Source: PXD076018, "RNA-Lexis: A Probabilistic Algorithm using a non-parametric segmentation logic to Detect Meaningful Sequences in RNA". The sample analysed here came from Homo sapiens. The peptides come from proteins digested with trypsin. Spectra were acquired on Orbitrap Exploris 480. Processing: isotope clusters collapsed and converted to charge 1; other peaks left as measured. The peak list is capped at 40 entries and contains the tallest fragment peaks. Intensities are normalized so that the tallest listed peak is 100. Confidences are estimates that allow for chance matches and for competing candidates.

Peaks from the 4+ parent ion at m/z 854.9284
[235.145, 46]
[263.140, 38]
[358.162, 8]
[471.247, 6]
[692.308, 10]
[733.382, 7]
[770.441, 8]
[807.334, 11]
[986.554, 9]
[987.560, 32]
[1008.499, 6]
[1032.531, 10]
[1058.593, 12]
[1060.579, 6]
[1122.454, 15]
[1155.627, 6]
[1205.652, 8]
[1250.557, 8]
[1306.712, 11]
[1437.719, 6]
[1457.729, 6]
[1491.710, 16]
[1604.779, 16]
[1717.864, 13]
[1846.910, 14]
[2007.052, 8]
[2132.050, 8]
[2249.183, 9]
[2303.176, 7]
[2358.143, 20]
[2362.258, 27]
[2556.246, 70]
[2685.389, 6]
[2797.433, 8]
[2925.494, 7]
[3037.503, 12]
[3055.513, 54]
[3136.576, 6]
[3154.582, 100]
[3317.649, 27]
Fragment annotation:
692.308 y(6)
807.334 y(7)
1122.454 y(9)
1250.557 y(10)
1491.710 y(12)
1604.779 y(13)
1717.864 y(14)
1846.910 y(15)
2132.050 y(18)
2358.143 y(20)
2556.246 y(22)
2797.433 y(24)
3055.513 y(26)
3154.582 y(27)
3317.649 y(28)
263.140 b(2)
733.382 b(6)
1457.729 b(13)
3037.503 y(26)-H2O
3136.576 y(27)-H2O
235.145 a(2)
358.162 int(VEE)
471.247 int(VEEL)
Match: VYVEELKPTPEGDLEILLQKWEN(+0.98)GEC(+57.02)AQK (confidence 98%)
Mods: deamidation on N23 and carbamidomethylation on C26
Molecular formula: C152H238N36O51S
Precursor mass error: -0.4 ppm
Intensity explained: 74%
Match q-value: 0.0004
Source protein: Beta-lactoglobulin (LGB, P02754)
Measured neutral mass: 3415.684 Da
Residues whose order the peaks leave open: P8-T9, P10-E11, G12-D13, L18-Q19, W21-E22, G24-K29